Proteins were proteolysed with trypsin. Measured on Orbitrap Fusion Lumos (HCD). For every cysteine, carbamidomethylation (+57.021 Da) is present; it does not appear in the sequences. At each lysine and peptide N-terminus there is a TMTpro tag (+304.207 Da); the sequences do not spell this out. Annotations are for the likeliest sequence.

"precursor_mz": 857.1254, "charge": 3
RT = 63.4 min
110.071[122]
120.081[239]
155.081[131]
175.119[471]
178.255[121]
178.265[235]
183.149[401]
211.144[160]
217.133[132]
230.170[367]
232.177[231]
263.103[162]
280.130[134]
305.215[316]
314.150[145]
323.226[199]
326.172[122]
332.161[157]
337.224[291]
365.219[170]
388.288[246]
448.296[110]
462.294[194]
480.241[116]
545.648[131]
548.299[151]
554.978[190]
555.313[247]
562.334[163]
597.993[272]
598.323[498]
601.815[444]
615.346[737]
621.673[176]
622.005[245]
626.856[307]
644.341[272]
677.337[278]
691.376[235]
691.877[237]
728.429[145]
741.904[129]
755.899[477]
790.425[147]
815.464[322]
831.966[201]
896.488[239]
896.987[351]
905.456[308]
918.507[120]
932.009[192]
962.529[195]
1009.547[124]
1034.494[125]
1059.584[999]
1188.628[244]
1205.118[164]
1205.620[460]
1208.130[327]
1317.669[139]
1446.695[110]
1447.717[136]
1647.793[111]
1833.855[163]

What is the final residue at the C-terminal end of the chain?
R = arginine.

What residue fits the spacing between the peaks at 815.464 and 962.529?
The gap comes to 147.065. The residue that fits is phenylalanine (F), residue mass 147.068.

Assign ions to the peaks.
| m/z | ion |
|---|---|
| 175.119 | y1 +R |
| 615.346 | y5 |
| 728.429 | y6 +L |
| 815.464 | y7 +S |
| 962.529 | y8 +F |
| 1059.584 | y9 +P |
| 1188.628 | y10 +E |
| 1317.669 | y11 +E |
| 462.294 | b3²⁺ +KGE |
| 562.334 | b5²⁺ +AE |
| 626.856 | b6²⁺ +E |
| 691.376 | b7²⁺ +E |
| 755.899 | b8²⁺ +E |
| 598.323 | y5-NH3 |
| 314.150 | PFS-H2O internal |
| 332.161 | PFS internal |
| 120.081 | Imm-F |
| 305.215 | tag ion |
| 691.877 | b7²⁺ iso1 |

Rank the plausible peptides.
KGEAEEEEPFSLPLTER
Reliability: 99%

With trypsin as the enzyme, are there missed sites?
n = 1; after K1.

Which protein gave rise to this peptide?
Titin (Ttn, A2ASS6), residues 16526 to 16542.